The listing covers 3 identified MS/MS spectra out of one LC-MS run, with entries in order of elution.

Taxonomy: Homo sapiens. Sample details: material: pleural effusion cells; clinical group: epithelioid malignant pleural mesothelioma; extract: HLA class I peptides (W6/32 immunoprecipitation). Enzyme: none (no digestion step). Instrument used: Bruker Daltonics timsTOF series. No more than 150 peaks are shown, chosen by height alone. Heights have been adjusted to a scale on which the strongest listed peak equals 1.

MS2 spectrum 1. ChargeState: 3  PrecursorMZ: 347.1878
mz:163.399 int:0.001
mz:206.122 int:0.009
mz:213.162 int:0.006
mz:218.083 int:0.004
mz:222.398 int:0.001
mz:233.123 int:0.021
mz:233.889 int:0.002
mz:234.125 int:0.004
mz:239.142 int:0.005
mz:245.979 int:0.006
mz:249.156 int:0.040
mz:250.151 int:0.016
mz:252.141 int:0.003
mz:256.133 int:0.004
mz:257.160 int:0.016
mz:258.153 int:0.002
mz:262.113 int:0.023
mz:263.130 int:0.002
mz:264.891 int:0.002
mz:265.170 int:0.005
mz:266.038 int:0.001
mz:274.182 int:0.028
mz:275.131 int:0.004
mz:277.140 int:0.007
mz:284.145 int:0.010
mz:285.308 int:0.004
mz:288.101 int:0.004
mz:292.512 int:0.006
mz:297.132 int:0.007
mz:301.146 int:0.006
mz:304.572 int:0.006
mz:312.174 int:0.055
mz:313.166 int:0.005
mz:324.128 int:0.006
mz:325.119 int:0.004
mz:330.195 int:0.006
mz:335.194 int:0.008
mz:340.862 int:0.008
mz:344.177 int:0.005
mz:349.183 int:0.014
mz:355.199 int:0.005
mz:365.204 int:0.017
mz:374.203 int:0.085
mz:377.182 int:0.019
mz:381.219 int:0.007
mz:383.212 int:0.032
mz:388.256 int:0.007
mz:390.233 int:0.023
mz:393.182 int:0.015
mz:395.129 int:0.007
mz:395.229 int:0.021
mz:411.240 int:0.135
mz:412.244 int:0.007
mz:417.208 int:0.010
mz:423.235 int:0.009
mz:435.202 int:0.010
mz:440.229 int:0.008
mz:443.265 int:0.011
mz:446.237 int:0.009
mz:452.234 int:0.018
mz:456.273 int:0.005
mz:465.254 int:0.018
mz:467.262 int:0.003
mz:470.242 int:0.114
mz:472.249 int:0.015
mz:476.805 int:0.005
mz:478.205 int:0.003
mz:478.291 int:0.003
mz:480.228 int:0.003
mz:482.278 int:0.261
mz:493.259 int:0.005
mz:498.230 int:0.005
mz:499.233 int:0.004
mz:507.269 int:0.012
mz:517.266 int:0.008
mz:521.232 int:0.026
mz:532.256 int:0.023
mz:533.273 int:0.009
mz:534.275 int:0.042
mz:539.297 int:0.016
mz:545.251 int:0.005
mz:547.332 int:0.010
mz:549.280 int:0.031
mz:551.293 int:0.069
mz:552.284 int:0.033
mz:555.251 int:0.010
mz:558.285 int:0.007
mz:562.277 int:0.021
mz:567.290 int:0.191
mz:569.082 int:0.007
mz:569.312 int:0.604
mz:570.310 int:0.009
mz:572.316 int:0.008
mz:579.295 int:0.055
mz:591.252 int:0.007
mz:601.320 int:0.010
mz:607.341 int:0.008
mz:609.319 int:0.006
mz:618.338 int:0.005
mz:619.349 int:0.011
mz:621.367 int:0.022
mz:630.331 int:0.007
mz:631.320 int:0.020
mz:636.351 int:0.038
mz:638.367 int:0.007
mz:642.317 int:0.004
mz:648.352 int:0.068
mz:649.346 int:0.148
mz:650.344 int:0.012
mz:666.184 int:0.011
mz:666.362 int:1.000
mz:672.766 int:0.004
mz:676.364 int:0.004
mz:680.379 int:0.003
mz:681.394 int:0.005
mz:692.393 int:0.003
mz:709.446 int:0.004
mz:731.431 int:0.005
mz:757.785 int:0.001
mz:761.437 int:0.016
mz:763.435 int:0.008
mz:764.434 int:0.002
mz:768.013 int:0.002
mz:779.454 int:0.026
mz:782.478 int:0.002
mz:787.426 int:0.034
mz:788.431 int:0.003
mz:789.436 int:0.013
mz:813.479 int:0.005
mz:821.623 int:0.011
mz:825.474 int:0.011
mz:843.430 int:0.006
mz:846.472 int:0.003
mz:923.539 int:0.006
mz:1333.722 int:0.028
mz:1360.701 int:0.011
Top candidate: PYLPSAHRV [90%]
Elemental formula: C48H74N14O12
Precursor mass error: -18.7 ppm
Ions assigned: y(6) 666.362 | y(5) 569.312 | y(4) 482.278 | y(6)-17 649.346 | y(3) 411.240 | b(3) 374.203 | y(5)-18 551.293 | y(6)-18 648.352 | y(5)-17 552.284 | internal PSAHR 549.280 | y(2) 274.182 | y(7) 779.454 | y(7)(2+) 390.233 | a(2) 233.123 | internal SAHR 452.234 | y(4)-17 465.254 | internal AHR 365.204 | y(7)-18 761.437 | y(2)-17 257.160 | internal PSAH 393.182 | y(6)-17+i 650.344 | y(5)+i 570.310 | y(3)(2+) 206.122 | y(7)-18(2+) 381.219 | y(3)+i 412.244 | b(5) 558.285 | a(2)+i 234.125

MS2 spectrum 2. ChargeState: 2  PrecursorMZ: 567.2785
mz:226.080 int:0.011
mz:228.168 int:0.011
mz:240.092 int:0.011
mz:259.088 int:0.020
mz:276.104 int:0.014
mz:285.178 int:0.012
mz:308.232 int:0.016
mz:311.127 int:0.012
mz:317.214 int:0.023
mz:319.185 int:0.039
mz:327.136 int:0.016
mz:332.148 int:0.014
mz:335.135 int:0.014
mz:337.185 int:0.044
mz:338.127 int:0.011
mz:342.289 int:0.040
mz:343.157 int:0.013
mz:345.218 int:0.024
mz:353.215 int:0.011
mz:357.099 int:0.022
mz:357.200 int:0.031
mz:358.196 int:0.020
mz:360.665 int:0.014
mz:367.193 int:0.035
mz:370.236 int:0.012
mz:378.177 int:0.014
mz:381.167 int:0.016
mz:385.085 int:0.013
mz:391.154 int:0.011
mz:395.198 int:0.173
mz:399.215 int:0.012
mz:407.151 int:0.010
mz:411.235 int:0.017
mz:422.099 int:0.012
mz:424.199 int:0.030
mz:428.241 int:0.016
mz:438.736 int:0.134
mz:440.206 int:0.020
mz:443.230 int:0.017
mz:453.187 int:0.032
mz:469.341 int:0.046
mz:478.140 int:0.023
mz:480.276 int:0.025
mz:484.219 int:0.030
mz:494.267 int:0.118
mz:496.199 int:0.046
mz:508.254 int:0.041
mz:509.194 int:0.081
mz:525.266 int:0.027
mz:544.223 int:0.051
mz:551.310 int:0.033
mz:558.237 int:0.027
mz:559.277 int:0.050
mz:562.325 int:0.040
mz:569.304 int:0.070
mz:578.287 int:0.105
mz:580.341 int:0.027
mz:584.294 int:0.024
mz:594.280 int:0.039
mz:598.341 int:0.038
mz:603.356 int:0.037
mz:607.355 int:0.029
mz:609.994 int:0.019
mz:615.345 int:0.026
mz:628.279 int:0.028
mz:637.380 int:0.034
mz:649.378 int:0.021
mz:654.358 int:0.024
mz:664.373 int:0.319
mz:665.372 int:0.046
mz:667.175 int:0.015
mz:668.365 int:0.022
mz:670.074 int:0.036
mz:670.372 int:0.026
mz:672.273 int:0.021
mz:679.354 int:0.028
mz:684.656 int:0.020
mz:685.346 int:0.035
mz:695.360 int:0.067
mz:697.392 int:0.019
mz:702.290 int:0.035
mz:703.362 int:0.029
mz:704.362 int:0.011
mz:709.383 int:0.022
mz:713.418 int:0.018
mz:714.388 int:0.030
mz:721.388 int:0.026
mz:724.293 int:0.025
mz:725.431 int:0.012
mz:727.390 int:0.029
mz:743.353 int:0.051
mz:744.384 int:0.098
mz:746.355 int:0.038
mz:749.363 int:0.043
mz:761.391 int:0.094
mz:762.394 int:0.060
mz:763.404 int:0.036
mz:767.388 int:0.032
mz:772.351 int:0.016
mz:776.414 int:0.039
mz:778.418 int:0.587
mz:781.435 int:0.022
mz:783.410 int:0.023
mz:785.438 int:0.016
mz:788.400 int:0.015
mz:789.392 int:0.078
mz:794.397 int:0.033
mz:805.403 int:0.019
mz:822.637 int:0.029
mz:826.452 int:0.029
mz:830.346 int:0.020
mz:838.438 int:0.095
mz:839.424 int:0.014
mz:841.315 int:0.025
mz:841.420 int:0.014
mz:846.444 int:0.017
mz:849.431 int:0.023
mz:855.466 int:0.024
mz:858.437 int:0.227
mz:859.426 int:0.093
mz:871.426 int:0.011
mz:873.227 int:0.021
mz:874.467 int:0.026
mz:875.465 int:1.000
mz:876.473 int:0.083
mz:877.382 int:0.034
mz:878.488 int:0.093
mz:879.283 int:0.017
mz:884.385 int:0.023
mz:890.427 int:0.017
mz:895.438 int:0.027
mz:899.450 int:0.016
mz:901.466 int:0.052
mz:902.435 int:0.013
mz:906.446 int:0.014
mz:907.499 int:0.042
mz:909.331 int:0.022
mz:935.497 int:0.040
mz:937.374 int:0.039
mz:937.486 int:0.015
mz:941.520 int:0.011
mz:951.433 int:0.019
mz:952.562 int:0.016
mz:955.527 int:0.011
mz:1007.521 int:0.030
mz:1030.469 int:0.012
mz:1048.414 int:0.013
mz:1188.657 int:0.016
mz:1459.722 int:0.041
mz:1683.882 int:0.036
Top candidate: EEPNGLVRGY [99%]
Elemental formula: C49H76N14O17
Precursor mass error: -7.8 ppm
Taxon: Homo sapiens
Ions assigned: y(8) 875.465 | y(7) 778.418 | y(6) 664.373 | y(8)-17 858.437 | y(3) 395.198 | y(4) 494.267 | y(7)-17 761.391 | y(8)-17+i 859.426 | y(8)+i 876.473 | b(5)-18 509.194 | y(7)-17+i 762.394 | y(6)+i 665.372 | y(7)-17+2i 763.404 | internal PNGLVR 637.380 | y(5) 607.355 | b(8) 895.438 | b(2) 259.088 | y(3)-17 378.177 | b(3)-18 338.127

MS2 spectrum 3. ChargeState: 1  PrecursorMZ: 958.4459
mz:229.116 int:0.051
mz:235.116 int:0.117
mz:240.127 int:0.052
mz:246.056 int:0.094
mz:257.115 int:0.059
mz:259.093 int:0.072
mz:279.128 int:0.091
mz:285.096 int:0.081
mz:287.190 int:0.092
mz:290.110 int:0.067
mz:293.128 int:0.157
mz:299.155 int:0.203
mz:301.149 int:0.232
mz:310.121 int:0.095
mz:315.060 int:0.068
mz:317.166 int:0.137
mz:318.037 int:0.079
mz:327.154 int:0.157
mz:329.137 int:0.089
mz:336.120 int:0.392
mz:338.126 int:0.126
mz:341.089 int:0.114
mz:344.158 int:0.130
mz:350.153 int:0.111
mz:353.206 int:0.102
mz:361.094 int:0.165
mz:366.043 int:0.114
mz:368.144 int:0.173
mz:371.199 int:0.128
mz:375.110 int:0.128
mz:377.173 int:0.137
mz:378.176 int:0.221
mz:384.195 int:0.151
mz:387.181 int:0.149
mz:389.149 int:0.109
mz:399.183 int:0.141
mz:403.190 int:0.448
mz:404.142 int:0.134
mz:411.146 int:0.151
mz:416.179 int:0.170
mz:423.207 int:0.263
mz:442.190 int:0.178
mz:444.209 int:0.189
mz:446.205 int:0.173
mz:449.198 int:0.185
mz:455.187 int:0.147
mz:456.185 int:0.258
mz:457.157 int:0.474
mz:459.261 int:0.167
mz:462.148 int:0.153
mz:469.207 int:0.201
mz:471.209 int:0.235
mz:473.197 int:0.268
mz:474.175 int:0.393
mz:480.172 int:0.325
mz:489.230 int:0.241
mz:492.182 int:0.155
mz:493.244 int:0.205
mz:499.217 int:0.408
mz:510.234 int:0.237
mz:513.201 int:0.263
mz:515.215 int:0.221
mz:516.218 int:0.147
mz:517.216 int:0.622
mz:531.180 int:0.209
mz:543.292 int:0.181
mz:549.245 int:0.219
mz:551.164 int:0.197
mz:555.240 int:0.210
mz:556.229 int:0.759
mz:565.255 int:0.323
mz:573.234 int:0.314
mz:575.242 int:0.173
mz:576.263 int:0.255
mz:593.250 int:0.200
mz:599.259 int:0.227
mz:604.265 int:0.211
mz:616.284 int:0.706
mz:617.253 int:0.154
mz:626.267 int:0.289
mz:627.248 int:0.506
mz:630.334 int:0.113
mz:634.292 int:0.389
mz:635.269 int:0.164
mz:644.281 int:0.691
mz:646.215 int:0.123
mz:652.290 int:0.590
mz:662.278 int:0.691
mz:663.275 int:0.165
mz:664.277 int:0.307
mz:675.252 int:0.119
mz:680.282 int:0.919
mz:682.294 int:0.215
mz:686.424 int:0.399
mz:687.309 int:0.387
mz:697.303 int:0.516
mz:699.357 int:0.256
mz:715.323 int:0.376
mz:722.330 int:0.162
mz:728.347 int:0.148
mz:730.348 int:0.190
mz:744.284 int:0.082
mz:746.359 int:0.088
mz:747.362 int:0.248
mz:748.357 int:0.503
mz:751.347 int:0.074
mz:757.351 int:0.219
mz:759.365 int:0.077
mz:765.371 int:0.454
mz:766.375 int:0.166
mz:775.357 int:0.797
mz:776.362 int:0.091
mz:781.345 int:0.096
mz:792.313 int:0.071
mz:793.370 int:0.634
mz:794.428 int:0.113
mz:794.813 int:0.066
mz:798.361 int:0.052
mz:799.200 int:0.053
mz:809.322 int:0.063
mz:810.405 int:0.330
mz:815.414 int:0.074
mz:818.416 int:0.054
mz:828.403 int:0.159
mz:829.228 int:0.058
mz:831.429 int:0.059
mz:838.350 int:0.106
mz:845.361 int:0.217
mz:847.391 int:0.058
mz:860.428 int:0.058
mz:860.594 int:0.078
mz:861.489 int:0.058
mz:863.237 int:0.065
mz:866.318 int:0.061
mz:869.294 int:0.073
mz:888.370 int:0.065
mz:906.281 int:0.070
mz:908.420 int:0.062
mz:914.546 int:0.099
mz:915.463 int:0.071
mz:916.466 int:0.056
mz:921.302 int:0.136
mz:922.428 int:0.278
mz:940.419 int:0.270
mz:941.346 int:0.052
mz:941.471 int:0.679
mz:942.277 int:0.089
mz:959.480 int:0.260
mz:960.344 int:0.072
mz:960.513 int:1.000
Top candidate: LYGDSGSLF [99%]
Elemental formula: C44H63N9O15
Precursor mass error: -6.0 ppm
Taxon: Homo sapiens
Ions assigned: b(7) 680.282 | b(8)-18 775.357 | b(7)-18 662.278 | b(8) 793.370 | a(7) 652.290 | a(8) 765.371 | a(6) 565.255 | y(7)-18 664.277 | precursor-18 940.419 | y(8) 845.361 | y(7) 682.294 | b(6) 593.250 | b(4) 449.198 | b(6)-18 575.242 | a(8)+i 766.375 | b(7)-18+i 663.275 | b(8)-18+i 776.362